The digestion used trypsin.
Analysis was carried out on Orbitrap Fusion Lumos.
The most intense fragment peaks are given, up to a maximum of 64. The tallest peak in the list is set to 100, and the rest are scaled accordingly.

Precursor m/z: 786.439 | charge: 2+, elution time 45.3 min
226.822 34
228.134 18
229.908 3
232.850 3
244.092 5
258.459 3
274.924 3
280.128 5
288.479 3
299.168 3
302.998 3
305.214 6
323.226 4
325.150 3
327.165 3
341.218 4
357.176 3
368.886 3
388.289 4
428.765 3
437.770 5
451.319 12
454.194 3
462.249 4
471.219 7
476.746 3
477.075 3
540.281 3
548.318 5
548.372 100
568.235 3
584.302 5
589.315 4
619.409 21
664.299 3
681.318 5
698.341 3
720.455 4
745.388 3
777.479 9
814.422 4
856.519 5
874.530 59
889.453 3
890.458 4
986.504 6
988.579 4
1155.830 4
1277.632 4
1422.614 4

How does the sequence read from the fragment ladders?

The neutral mass is 1570.863 Da for the 2+ precursor at m/z 786.439.

Start at 19.018 (water plus a proton) and follow the y series from the C-terminus:
y1 451.319: +432.301 = K(+304.21)
y2 548.372: +97.053 = P
y3 619.409: +71.037 = A
y4 720.455: +101.046 = T
y5 777.479: +57.024 = G
y6 874.530: +97.051 = P
y7 988.579: +114.049 = N
What remains between the final y ion and the whole peptide (MH+)? 583.29 = an open gap

Reading the b ions from the N-terminus, with a proton (1.007) as the start:
b2 228.134: +227.127 = possibly A + R, or L/I + N, or Q + V (order not shown)
b3 341.218: +113.084 = L/I
b5 584.302: +243.084 = possibly D + Q, or E + N, or G + W (order not shown)
b6 698.341: +114.039 = N

The steps fix [227.127]L[243.084]NPGTAPK(tmtpro), where a mass stands for residues that they leave open. Each L may be isoleucine.

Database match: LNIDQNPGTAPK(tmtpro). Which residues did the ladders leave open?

LN accounts for the 227.127 gap (calc. 227.127).
DQ accounts for the 243.084 gap (calc. 243.086).
Total: 1570.864 Da calculated, 1570.863 Da from the precursor.

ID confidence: near certain, 99%
What each peak is:
228.13	b2
244.09	internal DQ
305.21	intact tag
327.17	internal PGTA
341.22	b3
357.18	internal IDQ
428.77	y6-H2O^2+
437.77	y6^2+
451.32	y1
471.22	internal NIDQ
548.37	y2
584.30	b5
619.41	y3
681.32	b6-NH3
698.34	b6
720.46	y4
777.48	y5
856.52	y6-H2O
874.53	y6
988.58	y7